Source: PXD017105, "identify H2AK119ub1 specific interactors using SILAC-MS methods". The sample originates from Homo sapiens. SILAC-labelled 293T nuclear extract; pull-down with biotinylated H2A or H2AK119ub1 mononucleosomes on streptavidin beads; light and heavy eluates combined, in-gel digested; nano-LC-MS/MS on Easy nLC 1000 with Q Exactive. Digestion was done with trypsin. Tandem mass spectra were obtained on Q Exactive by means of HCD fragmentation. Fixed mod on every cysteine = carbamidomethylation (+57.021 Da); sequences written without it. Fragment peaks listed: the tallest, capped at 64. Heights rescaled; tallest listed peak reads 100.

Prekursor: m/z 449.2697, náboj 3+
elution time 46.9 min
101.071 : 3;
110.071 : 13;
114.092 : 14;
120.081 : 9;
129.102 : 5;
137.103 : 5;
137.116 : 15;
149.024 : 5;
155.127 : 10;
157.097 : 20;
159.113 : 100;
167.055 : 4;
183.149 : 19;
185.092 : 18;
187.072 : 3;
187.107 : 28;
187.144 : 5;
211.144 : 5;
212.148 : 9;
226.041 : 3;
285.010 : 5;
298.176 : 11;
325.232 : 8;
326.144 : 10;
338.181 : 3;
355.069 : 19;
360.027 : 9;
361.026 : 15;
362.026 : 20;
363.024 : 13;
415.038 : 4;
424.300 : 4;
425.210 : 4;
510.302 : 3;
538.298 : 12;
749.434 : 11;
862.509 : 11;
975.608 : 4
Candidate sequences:
#1 SVSPLLSTHVLGK[+8.0142] [confident, 99%]
PTMs: a heavy SILAC label on K13
Formula: C54[13C]6H104N14[15N]2O18
Intensity explained: 64%
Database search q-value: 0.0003
Precursor neutral mass: 1344.787 Da
Peaks accounted for:
imm(H) 110.071
y(1)-H2O 137.116
y(1) 155.127
internal-SP-CO 157.097
a(2) 159.113
internal-PL-CO 183.149
internal-SP 185.092
b(2) 187.107
internal-PL 211.144
y(2) 212.148
internal-SPL 298.176
y(3) 325.232
internal-STH 326.144
internal-THV 338.181
y(4) 424.300
internal-STHV 425.210
y(7) 749.434
y(9) 975.608